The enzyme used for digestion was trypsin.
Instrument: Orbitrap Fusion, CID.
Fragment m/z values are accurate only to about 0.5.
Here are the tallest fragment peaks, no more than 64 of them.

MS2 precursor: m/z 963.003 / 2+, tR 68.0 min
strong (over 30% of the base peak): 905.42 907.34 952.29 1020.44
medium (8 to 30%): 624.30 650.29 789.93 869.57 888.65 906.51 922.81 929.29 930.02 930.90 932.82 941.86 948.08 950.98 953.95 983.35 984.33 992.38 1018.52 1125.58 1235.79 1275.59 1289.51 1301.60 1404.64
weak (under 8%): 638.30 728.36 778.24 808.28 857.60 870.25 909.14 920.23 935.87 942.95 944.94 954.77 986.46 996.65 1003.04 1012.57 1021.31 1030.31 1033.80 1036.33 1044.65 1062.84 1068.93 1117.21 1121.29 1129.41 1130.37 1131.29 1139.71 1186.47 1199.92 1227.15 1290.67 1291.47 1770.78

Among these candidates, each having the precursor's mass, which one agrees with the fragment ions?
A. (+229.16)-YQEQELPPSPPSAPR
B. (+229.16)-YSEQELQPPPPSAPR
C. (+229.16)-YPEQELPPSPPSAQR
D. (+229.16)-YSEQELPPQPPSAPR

A fits best. Matched b and y fragment ions: 13 for A, 2 for B, 0 for C and 2 for D.

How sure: confident, 99%
Identified fragments: 905.42 (y9); 1020.44 (b6); 907.34 (b5); 624.30 (y6); 1018.52 (y10); 1301.60 (b9); 650.29 (b3); 953.95 (precursor-H2O^2+); 906.51 (y9 isotope); 1275.59 (y12); 1404.64 (y13); 992.38 (a6); 1021.31 (b6 isotope); 638.30 (y12^2+); 808.28 (y8); 1186.47 (a8); 778.24 (b4)